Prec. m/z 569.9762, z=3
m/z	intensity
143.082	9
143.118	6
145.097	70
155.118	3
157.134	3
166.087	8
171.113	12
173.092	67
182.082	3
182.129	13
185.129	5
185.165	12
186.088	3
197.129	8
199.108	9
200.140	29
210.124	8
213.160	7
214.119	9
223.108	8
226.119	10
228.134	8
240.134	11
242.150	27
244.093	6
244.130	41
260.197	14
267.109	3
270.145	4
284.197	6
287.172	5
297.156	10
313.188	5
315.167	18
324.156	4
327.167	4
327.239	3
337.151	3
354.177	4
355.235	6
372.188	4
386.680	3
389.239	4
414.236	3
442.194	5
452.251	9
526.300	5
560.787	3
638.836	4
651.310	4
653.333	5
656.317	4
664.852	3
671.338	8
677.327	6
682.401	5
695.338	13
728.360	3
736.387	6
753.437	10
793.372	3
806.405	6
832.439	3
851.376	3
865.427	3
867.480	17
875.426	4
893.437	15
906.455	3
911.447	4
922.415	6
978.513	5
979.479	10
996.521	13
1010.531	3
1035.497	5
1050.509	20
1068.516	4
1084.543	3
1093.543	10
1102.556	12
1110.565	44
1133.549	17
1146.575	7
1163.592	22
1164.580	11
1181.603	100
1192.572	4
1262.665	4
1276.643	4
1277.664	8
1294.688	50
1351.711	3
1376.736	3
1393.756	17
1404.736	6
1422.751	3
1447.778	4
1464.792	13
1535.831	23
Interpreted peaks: [(260.197, "y2"), (389.239, "y3"), (526.300, "y4"), (682.401, "y5"), (753.437, "y6"), (867.480, "y7"), (996.521, "y8"), (1110.565, "y9"), (1181.603, "y10"), (1294.688, "y11"), (1393.756, "y12"), (1464.792, "y13"), (1535.831, "y14"), (173.092, "b2"), (244.130, "b3"), (315.167, "b4"), (414.236, "b5"), (978.513, "y8-H2O"), (1093.543, "y9-NH3"), (1163.592, "y10-H2O"), (1164.580, "y10-NH3"), (1277.664, "y11-NH3"), (638.836, "y11-H2O++"), (1376.736, "y12-NH3"), (1447.778, "y13-NH3"), (226.119, "b3-H2O"), (297.156, "b4-H2O"), (145.097, "a2"), (287.172, "a4"), (143.082, "internal-AA"), (143.118, "internal-AV-CO"), (157.134, "internal-IA-CO"), (171.113, "internal-AV"), (185.129, "internal-IA"), (185.165, "internal-VI-CO"), (186.088, "internal-AN"), (213.160, "internal-VI"), (214.119, "internal-AAA"), (242.150, "internal-AAV"), (244.093, "internal-NE"), (267.109, "internal-HE"), (284.197, "internal-AVI"), (313.188, "internal-AAAV"), (355.235, "internal-AAVI")]
Peptide candidates:
1) TAAAVIANENARHEKL, 99%
PTMs: none
Molecular formula: C72H122N24O24
Error: +0.2 ppm
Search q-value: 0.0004
Neutral mass: 1706.907 Da
Stretches of unproven order: T1-A2, K15-L16

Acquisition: Sample: Caenorhabditis elegans. Recorded for this sample: strain: syp-4::ha(ie29); gfp::cosa-1(meIs8); genotype: HA-tagged SYP-4, GFP-tagged COSA-1; material: meiotic nuclei from germline; time: young adult (48 hours after L1); medium: peptone-enriched nematode growth medium with E. coli OP50; treatment: bait: anti-HA antibody (SYP-4::HA); extract: anti-HA immunoprecipitation, in-gel digestion. Protein digestion was performed with chymotrypsin.